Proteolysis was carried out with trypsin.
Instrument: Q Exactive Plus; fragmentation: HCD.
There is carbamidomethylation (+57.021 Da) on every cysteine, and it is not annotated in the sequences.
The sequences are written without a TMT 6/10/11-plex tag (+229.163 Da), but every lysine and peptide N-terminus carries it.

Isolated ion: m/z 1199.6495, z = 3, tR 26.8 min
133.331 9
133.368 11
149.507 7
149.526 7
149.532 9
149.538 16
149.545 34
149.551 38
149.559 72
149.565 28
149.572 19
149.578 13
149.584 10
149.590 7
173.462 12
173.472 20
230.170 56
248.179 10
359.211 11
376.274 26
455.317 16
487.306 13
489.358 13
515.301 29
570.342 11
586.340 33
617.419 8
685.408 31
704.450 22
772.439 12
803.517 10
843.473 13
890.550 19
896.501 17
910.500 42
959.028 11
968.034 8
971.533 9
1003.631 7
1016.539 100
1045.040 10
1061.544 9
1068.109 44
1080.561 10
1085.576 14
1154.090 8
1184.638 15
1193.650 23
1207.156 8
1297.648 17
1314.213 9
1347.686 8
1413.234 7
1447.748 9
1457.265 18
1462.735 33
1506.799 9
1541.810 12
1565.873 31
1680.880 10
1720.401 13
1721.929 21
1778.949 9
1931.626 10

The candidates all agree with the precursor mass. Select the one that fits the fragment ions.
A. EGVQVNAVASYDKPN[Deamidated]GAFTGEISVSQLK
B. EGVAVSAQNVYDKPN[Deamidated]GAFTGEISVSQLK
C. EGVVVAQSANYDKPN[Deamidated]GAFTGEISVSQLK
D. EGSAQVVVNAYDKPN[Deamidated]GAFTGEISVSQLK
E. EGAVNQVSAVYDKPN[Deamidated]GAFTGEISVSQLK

Option: B; peptide: EGVAVSAQNVYDKPN[Deamidated]GAFTGEISVSQLK. Looking at matched b and y ions, we get 24 for A, 30 for B, 24 for C, 22 for D and 24 for E.

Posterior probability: 0.99
Annotated peaks:
  1016.54 b15++
  230.17 tag ion
  1068.11 y16++
  910.50 b13++
  1462.74 b12
  586.34 b4
  685.41 b5
  1565.87 y13
  515.30 b3
  376.27 y1
  1193.65 p-H2O+++
  704.45 y4
  890.55 y6
  1297.65 b21++
  455.32 int KP
  1184.64 b10
  1085.58 b9
  843.47 b7
  487.31 a3
  489.36 y2
  772.44 b6
  1541.81 y25++
  959.03 b14++
  570.34 int DKP
  359.21 b1
  1080.56 b17++
  803.52 y5
  1045.04 b16++
  1680.88 y14
  971.53 b8
  1447.75 y23-H2O++
  1207.16 y18++
  1154.09 b18++
  617.42 y3
  1003.63 y7
  1413.23 y22++